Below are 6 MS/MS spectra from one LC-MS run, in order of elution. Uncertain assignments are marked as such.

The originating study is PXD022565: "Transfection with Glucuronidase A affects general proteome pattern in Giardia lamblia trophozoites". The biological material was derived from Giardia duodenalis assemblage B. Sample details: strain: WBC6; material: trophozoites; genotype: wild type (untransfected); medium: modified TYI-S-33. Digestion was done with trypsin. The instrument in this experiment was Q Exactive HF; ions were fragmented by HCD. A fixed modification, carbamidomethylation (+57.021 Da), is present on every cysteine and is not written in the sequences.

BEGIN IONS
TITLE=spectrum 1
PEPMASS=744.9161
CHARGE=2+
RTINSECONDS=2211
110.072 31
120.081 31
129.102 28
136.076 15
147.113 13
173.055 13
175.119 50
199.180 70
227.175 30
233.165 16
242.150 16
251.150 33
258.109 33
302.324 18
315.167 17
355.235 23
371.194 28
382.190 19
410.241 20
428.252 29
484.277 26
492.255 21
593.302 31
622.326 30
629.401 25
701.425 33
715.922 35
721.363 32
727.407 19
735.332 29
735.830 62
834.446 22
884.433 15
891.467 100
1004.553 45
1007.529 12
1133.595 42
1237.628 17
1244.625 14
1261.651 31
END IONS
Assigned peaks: no assignments
Peptide call: unassigned

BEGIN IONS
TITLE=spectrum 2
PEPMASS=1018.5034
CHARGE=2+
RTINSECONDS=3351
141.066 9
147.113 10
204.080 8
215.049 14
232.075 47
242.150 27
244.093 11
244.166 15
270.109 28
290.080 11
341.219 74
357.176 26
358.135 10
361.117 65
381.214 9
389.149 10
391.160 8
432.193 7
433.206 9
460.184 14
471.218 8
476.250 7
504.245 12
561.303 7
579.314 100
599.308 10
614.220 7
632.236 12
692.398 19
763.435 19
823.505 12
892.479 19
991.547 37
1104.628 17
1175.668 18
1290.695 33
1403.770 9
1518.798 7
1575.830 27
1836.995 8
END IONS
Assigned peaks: no assignments
Peptide call: unknown

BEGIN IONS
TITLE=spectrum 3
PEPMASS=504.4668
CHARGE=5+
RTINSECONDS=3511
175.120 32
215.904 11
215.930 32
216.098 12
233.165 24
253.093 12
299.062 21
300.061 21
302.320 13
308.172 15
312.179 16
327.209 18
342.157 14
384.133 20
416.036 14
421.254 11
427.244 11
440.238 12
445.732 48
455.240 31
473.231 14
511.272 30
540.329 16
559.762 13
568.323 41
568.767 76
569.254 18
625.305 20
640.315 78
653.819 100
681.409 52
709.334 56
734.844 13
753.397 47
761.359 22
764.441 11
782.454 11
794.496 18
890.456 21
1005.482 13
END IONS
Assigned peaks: no assignments
Peptide call: unidentified

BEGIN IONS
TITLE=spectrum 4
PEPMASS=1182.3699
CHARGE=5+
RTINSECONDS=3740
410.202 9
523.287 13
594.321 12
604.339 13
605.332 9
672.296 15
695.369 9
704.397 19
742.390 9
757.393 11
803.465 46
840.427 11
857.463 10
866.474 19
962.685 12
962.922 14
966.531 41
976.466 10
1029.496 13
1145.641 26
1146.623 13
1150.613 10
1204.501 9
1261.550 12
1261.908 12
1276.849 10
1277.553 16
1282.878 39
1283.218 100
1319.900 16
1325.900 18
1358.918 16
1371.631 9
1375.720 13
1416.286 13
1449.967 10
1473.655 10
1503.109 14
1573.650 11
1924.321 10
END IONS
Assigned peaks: no assignments
Peptide call: no confident match

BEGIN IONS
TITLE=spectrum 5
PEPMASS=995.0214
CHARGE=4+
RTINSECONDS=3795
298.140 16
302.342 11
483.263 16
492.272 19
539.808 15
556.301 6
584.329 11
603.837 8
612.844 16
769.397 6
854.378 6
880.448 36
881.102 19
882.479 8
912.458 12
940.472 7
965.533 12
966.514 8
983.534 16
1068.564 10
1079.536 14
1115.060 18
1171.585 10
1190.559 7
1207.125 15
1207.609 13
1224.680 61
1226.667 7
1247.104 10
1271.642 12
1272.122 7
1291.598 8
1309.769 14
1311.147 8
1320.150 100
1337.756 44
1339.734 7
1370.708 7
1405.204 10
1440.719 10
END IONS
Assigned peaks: no assignments
Peptide call: no peptide assigned

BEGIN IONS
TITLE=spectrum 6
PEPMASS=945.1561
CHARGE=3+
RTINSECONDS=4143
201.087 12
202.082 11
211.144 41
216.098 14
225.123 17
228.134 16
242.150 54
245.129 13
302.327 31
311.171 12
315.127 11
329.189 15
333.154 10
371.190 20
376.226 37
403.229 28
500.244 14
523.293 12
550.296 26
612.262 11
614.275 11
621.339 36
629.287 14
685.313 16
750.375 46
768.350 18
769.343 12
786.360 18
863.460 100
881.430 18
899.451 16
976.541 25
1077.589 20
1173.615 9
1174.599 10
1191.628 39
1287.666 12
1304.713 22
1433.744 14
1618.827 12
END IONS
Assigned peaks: no assignments
Peptide call: unidentified